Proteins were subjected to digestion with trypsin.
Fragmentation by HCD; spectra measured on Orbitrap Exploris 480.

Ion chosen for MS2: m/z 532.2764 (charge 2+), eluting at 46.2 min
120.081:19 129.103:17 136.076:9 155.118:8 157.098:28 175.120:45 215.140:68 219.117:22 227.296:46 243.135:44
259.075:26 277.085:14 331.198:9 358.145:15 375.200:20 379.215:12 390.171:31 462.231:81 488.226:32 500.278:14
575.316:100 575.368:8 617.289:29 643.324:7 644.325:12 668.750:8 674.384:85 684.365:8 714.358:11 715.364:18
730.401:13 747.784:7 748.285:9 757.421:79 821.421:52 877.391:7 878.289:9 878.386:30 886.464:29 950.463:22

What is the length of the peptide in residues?
A total of 9 residues.

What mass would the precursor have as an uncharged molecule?
That works out to 1062.538 Da: (m/z − 1.00728) × 2.

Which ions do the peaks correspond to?
* 175.120 = y1 +R
* 375.200 = y3 +AE
* 462.231 = y4 +S
* 575.316 = y5 +L
* 674.384 = y6 +V
* 821.421 = y7 +M[Oxidation]
* 950.463 = y8 +E
* 243.135 = b2 +IE
* 390.171 = b3 +M[Oxidation]
* 757.421 = y7-CH4SO
* 886.464 = y8-CH4SO
* 215.140 = a2
* 500.278 = parent-CH4SO(2+)
* 259.075 = int(EM[Oxidation]-H2O)
* 277.085 = int(EM[Oxidation])

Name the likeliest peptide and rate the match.
IEM[Oxidation]VLSAER 0.99

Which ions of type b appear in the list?
b2 and b3.

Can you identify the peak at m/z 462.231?
The ion at m/z 462.231 is y4, corresponding to the last 4 residues (SAER), charge 1+.

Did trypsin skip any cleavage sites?
It has none.

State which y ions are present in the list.
y1, y3, y4, y5, y6, y7 and y8.